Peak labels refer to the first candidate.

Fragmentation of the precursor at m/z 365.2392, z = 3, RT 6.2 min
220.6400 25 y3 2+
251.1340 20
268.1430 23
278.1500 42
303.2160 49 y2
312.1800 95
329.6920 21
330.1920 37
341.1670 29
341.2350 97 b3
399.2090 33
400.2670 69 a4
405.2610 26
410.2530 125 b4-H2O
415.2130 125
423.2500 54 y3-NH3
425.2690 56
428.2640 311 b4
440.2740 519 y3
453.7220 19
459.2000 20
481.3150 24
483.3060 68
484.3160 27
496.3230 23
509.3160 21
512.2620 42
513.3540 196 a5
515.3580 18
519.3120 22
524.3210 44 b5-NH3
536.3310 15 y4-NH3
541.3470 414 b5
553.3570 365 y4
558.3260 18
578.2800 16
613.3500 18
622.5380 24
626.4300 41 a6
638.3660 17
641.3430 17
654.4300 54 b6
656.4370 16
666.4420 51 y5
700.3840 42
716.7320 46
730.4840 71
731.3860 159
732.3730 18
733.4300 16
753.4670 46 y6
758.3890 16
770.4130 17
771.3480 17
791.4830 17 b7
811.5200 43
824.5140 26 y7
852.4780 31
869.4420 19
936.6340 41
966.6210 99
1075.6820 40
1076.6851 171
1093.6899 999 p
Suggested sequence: RIASLLHRK
Confidence in the match: high, 99%
PTMs: none
Chemical formula: C48H88N18O11
Share of listed intensity explained: 67%
Cleavages seen: 6 of 8
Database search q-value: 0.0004
Protein match: Cell division cycle 5-like protein (CDC5L, Q99459)
Position in protein: 33-41
Taxon: Homo sapiens
Precursor neutral mass: 1092.696 Da
Order taken from the database: R1-I2, R8-K9

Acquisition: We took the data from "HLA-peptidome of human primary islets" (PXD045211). In terms of species, the sample is from Homo sapiens. Experimental condition: material: pancreatic islets; clinical group: non-diabetic donor; treatment: none (untreated); extract: HLA class I-bound peptides (W6/32 immunoprecipitation). Note that the peptides were measured with no protease digestion. The peptides were measured on timsTOF SCP.